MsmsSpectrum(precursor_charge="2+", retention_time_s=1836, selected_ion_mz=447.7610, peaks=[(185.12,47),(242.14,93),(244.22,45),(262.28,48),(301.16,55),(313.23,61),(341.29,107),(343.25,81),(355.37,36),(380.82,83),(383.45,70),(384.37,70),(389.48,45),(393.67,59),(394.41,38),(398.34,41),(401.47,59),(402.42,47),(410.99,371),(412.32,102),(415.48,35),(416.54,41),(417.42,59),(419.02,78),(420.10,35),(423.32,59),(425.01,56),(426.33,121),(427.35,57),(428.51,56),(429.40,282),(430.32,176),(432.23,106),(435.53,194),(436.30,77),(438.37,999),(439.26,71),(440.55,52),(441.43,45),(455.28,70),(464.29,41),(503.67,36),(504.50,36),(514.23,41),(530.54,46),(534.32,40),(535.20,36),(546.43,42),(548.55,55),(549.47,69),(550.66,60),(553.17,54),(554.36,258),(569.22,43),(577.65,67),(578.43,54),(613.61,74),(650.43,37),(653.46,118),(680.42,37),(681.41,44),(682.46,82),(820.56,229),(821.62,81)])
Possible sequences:
1. AGLVVANDK[Label:13C(6)15N(2)] (0.99)
Modifications: a heavy SILAC label on K9
Explained intensity: 30%
Stretches of unproven order: A1-L3, A6-K9
Fragment annotation:
b3 242.14
b4 341.29
y8(2+) or a5 412.32
precursor-H2O(2+) 438.37
y4 455.28
y5 554.36
y6 653.46

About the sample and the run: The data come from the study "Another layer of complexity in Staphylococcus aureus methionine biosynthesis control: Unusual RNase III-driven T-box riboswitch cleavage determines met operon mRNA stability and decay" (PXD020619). The sample was prepared from Staphylococcus aureus subsp. aureus str. Newman. Proteolysis: trypsin. Fragmentation | CID. Fragment m/z values are accurate only to about 0.5.